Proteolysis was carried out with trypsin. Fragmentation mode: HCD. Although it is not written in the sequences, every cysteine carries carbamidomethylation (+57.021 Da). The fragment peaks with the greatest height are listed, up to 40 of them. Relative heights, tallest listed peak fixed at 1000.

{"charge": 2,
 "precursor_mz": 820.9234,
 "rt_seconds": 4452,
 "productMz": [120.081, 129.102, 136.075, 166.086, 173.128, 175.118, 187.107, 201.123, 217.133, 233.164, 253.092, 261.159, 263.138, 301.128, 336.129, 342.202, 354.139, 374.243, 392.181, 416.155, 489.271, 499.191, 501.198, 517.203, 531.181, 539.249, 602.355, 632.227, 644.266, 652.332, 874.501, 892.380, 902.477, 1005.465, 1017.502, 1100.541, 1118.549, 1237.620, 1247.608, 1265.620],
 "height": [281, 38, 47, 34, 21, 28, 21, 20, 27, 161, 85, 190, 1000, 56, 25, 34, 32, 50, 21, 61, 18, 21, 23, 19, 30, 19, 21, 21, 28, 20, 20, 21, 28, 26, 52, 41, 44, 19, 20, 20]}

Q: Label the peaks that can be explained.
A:
- y1, 166.086
- y2, 263.138
- b2, 261.159
- b3, 374.243
- b5, 602.355
- b7, 902.477
- b8, 1017.502
- b9, 1118.549
- b10, 1265.620
- b9-H2O, 1100.541
- b10-H2O, 1247.608
- a2, 233.164
- a10, 1237.620
- internal-HD, 253.092
- internal-YH, 301.128
- internal-HDT-H2O, 336.129
- internal-ILD, 342.202
- internal-HDT, 354.139
- internal-LDY, 392.181
- internal-DYH, 416.155
- internal-FILD, 489.271
- internal-YHDT, 517.203
- internal-DYHD, 531.181
- Imm-F, 120.081
- Imm-Y, 136.075

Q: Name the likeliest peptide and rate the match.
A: {"LFILDYHDTFIPF": "99%"}

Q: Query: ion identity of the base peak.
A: m/z 263.138 is identified as y2, representing the last 2 residues (PF), charge 1+.